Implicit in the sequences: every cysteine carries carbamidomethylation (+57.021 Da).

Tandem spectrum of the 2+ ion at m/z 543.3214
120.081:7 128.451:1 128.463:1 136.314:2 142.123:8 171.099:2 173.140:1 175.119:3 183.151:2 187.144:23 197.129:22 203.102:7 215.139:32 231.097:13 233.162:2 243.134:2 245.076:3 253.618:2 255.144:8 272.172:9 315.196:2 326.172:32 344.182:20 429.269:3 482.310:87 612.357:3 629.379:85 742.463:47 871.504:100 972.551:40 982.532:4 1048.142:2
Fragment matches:
y1 +R	175.12
y2 +P	272.17
y4 +PL	482.31
y5 +F	629.38
y5^2	315.20
y6 +I	742.46
y7 +E	871.50
y8 +T	972.55
b2 +IT	215.14
b3 +E	344.18
y2-NH3	255.14
y5-NH3	612.36
b2-H2O	197.13
b3-H2O	326.17
a2	187.14
internal TE-CO	203.10
internal TE	231.10
internal EI	243.13
imm(F)	120.08
Possible sequences:
  ITEIFPLPR	0.99
Modified residues: none
Monoisotopic mass: 1084.6281 Da
Mass error: +0.2 ppm
Bond coverage: 7 of 8
Protein match: ATP-dependent RNA helicase DHX30-like (LOC113499703, A0A7E5W767)
Residues: 91-99
Stretches of unproven order: P6-L7

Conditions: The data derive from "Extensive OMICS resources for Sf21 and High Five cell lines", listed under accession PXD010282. Organisms in this study: Spodoptera frugiperda and Trichoplusia ni. Proteins were digested with trypsin. The software merged each recognised isotope cluster into one peak at charge 1.